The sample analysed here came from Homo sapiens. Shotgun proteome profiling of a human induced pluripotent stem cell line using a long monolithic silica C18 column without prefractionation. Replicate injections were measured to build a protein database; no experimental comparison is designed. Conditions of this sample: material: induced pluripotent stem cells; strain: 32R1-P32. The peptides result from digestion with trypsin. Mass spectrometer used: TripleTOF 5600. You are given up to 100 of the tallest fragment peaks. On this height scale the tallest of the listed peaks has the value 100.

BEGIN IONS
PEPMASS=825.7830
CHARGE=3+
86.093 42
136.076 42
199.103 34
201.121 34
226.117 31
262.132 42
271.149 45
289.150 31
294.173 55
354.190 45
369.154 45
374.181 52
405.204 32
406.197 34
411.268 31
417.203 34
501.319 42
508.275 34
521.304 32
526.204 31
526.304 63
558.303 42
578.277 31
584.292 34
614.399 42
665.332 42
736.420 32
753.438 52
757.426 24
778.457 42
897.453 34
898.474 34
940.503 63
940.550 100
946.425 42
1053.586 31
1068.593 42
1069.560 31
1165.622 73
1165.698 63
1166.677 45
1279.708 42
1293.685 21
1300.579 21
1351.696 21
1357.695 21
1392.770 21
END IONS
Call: IAMLEPLTVDLNPQYYLLVNR
Est. probability: 0.90
Formula: C114H183N27O32S | Calculated monoisotopic mass: 2474.3243 Da | Precursor error: +1.2 ppm | Bonds covered: 8 of 20 | Protein's organism: Homo sapiens | Observed mass: 2474.327 Da | Order not shown by the fragments: I1-E5, P6-D10, L18-R21
Marked peaks:
136.076  Imm-Y
501.319  y4
558.303  b5
614.399  y5
940.550  y7
1068.593  y8
1165.622  y9
1279.708  y10
1293.685  b12-NH3
1392.770  y11